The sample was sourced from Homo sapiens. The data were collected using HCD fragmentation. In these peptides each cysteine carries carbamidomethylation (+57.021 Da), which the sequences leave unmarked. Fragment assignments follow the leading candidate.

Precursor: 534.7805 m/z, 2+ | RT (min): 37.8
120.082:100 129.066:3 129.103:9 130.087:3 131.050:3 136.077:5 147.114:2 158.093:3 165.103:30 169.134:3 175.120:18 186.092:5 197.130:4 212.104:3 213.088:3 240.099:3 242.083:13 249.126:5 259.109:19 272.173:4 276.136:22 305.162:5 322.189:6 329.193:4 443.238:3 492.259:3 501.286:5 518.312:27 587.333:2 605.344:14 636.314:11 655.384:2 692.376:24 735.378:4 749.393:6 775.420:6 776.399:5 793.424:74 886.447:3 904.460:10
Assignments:
- 120.082: immonium F
- 793.424: y7
- 518.312: y4
- 692.376: y6
- 276.136: b2
- 259.109: b2-NH3
- 175.120: y1
- 605.344: y5
- 904.460: y8-NH3
- 775.420: y7-H2O
- 322.189: y2
- 501.286: y4-NH3
- 305.162: y2-NH3
- 776.399: y7-NH3
- 197.130: int. PV
- 169.134: int. PV-CO
- 158.093: y1-NH3
- 587.333: y5-H2O
What it could be:
* FQTSSPVFR (99%)
Chemical formula: C49H73N13O14
Calculated mass: 1067.5400 Da
Precursor error: +6.0 ppm
Intensity explained: 73%
Backbone bonds with an ion: 6 of 8
Species: Homo sapiens
Precursor neutral mass: 1067.546 Da